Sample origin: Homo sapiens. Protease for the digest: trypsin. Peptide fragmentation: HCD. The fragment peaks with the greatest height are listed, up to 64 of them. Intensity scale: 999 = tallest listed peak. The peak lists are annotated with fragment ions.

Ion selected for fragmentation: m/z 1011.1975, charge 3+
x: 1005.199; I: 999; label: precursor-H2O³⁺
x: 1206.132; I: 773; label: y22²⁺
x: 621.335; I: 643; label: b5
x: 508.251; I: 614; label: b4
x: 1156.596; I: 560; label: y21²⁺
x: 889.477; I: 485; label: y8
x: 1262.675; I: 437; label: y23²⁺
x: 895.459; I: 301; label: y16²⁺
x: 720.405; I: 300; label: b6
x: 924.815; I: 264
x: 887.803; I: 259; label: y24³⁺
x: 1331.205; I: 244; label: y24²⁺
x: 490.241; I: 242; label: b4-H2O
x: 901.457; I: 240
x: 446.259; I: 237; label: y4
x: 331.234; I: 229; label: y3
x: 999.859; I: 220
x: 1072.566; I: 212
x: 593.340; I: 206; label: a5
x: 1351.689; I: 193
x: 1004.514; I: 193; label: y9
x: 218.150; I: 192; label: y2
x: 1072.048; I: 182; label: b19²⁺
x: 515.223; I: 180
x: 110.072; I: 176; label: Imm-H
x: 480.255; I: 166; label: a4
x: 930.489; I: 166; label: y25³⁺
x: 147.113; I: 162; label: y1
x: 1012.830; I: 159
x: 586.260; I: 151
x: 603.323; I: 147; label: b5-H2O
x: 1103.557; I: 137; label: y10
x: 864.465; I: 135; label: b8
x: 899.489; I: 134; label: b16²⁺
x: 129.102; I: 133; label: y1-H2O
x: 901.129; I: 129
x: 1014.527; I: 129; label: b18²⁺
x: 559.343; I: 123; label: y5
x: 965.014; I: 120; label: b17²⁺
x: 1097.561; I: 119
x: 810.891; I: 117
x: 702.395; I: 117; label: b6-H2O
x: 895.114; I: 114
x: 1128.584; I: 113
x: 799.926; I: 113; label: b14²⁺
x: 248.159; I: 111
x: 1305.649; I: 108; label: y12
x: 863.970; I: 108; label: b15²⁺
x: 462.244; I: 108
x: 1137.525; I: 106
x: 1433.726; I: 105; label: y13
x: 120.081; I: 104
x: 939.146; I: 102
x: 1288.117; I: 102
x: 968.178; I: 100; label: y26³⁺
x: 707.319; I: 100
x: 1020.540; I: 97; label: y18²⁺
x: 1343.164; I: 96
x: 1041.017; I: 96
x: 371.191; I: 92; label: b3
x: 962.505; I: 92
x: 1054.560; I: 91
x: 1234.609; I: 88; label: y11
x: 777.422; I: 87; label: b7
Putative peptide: ELQHIVGSQHIRAEKAMVDGSWLDLAK
P(correct): 99%
Theoretical neutral mass: 3030.5709 Da
Precursor error: -0.1 ppm
From protein: Tumor necrosis factor ligand superfamily member 11 (TNFSF11, O14788)
Residues: 130-156
Organism: Homo sapiens
Residues whose order the peaks leave open: H10-I11, R12-E14, G20-W22